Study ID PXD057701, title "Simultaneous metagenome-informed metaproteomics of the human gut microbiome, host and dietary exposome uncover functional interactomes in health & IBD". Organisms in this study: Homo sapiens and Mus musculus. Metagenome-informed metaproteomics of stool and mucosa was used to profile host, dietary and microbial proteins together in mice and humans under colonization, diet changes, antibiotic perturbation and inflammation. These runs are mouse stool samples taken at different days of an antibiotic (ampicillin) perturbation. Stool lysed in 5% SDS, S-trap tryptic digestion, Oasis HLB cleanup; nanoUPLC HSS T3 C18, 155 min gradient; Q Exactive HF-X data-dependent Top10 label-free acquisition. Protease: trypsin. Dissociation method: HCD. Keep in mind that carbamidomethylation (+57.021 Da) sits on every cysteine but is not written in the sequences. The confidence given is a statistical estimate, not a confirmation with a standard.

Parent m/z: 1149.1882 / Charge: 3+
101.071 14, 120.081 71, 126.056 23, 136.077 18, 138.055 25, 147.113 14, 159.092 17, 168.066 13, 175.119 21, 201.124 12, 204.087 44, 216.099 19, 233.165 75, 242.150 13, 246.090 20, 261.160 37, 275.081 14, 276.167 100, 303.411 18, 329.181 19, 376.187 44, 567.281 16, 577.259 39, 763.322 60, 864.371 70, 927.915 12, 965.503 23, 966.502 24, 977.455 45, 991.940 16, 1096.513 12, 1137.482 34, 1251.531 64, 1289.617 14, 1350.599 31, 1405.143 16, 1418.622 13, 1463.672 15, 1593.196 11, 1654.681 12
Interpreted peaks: 101.07 -> Q immonium, 120.08 -> F immonium, 175.12 -> y1, 201.12 -> int LS, 216.10 -> int SQ, 233.17 -> a2, 242.15 -> int QL, 261.16 -> b2, 275.08 -> int NC, 276.17 -> y2, 329.18 -> int LSQ, 376.19 -> b3, 577.26 -> y5, 763.32 -> y7, 864.37 -> y8, 927.92 -> b16 2+, 977.46 -> y9, 991.94 -> b17 2+, 1096.51 -> y19 2+, 1137.48 -> y10, 1251.53 -> y11, 1289.62 -> y23 2+, 1350.60 -> y12, 1463.67 -> y13, 1593.20 -> y28 2+, 1654.68 -> b14
Interpretation: IFDFDDDGTLDREDLSQLVNCLTGEGEDTR (confident)
PTMs: only the fixed ones
Molecular formula: C143H221N39O58S
Calculated monoisotopic mass: 3444.5263 Da
Explained intensity: 76%
Cleavages seen: 16 of 29
From protein: Calcium and integrin-binding protein 1 (Cib1, Q9Z0F4)
Residues: 114-143
Species: Mus musculus
Residues the ladder does not order: I1-F2, F4-D7, G8-D11, R12-D14, L15-S16, G24-E25, G26-D28